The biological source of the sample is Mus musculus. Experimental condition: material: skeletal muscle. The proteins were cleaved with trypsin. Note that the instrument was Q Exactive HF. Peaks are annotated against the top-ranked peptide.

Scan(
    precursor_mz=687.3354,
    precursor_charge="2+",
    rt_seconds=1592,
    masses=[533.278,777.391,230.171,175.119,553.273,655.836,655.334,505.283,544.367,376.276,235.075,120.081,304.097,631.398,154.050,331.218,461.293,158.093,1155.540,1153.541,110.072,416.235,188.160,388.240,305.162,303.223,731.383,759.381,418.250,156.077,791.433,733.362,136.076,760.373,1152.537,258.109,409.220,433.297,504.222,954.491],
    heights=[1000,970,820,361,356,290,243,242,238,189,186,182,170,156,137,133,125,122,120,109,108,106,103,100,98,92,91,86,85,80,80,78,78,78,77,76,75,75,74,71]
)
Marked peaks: {"b3+": 533.278, "y7-CH4SO+": 777.391, "intact tag": 230.171, "y1+": 175.119, "prec-CH4SO++ 13C": 655.836, "prec-CH4SO++": 655.334, "a3+": 505.283, "imm. F": 120.081, "b1+": 331.218, "y1-NH3+": 158.093, "y2-NH3+": 305.162, "a1+": 303.223, "b5+": 731.383, "b2+": 418.250, "y3+": 409.220}
Suggested sequence: (+229.16)-TSDPTM(+15.99)SSFR - 99%
Chemical formula: C54[13C]4H93N14[15N]O21S; Mass error: +4.9 ppm; Share of listed intensity explained: 61%; Bonds covered: 6 of 9; Organism: Mus musculus; Precursor neutral mass: 1372.656 Da